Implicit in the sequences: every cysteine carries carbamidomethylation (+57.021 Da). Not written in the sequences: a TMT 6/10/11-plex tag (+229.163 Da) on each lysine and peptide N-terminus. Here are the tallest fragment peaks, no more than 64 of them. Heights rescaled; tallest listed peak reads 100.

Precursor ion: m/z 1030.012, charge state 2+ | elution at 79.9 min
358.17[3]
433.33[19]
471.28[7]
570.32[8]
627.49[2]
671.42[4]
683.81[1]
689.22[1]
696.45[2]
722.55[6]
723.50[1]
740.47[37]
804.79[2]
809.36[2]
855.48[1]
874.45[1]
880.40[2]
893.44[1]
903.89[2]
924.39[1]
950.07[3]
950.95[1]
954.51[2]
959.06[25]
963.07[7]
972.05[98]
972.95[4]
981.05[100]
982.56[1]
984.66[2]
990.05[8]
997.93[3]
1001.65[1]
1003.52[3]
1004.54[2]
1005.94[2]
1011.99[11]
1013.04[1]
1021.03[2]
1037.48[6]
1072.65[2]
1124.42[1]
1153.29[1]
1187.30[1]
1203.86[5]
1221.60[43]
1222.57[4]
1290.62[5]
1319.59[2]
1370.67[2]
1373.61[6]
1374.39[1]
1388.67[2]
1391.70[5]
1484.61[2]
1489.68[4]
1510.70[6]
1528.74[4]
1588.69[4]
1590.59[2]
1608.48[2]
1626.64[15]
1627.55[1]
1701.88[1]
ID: QLVTS(ph)PSPMSSSDGK
Estimated confidence: high
Lower-ranked matches: QLVTSPS(ph)PMSSSDGK (very low)
Too few site-determining ions to place the modification firmly.
Modifications: phosphorylation on S5 | Calculated mass: 2058.0110 Da | Explained intensity: 55% | Backbone bonds with an ion: 9 of 14 | Source protein: DNA-binding protein RFX7 (RFX7, Q2KHR2)
Identified fragments (first sequence):
* 433.33 = y2
* 722.55 = y5
* 809.36 = y6
* 1037.48 = y8
* 1221.60 = y10
* 1388.67 = y11
* 1489.68 = y12
* 1588.69 = y13
* 358.17 = b1
* 471.28 = b2
* 570.32 = b3
* 671.42 = b4
* 1626.64 = b13
* 1290.62 = y11-H3PO4
* 1391.70 = y12-H3PO4
* 740.47 = b5-H3PO4
* 1319.59 = b10-H2O
* 1528.74 = b13-H3PO4
* 981.05 = parent-H3PO4++
* 1021.03 = parent-H2O++
* 723.50 = y5 isotope
* 1627.55 = b13 isotope

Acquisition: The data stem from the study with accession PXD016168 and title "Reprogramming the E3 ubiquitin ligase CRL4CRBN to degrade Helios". The sample comes from Homo sapiens. Protease used: trypsin. Fragmentation by CID; spectra measured on Orbitrap Fusion Lumos. Expect fragment mass errors of up to 0.5 m/z.